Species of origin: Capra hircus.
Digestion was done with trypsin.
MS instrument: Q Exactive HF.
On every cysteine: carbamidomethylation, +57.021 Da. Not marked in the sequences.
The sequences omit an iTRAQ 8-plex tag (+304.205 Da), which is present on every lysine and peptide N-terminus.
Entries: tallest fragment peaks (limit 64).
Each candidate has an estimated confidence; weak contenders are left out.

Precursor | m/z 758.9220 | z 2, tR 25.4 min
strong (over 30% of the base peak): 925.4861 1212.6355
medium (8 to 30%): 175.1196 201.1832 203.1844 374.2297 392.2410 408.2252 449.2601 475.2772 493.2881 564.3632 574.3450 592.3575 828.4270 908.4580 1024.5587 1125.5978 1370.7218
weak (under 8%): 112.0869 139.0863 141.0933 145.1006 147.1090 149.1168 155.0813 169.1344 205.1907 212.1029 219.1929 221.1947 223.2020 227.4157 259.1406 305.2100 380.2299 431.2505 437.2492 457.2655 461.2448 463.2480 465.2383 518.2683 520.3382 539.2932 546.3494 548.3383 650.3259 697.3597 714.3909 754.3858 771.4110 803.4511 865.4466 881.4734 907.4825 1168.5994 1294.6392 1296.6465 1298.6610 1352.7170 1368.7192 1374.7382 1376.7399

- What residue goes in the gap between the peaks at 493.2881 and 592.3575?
  That is a gap of 99.0694, so it matches valine (V) (residue mass 99.0684).

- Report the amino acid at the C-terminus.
  Arginine, written R.

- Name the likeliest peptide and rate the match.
  1. STVPGGPVGGQTR (99%)

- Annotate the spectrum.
  112.0869 immonium R-NH3 | 155.0813 int. PG | 175.1196 y1 | 212.1029 int. PGG | 259.1406 y2-NH3 | 305.2100 intact tag | 392.2410 b1 | 408.2252 int. PGGPV | 461.2448 y4 | 463.2480 y10++ | 475.2772 b2-H2O | 493.2881 b2 | 518.2683 y5 | 564.3632 a3 | 574.3450 b3-H2O | 592.3575 b3 | 697.3597 y7-NH3 | 714.3909 y7 | 754.3858 y8-NH3 | 771.4110 y8 | 803.4511 b6 | 828.4270 y9 | 907.4825 y10-H2O | 908.4580 y10-NH3 | 925.4861 y10 | 1024.5587 y11 | 1125.5978 y12

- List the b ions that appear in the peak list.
  b1, b2, b3 and b6.

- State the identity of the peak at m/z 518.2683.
  The annotation at m/z 518.2683 is y5, which stands for the last 5 residues (GGQTR), charge 1+.

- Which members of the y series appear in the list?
  y1, y4, y5, y7, y8, y9, y10, y11 and y12.

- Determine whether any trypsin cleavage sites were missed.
  The peptide contains none.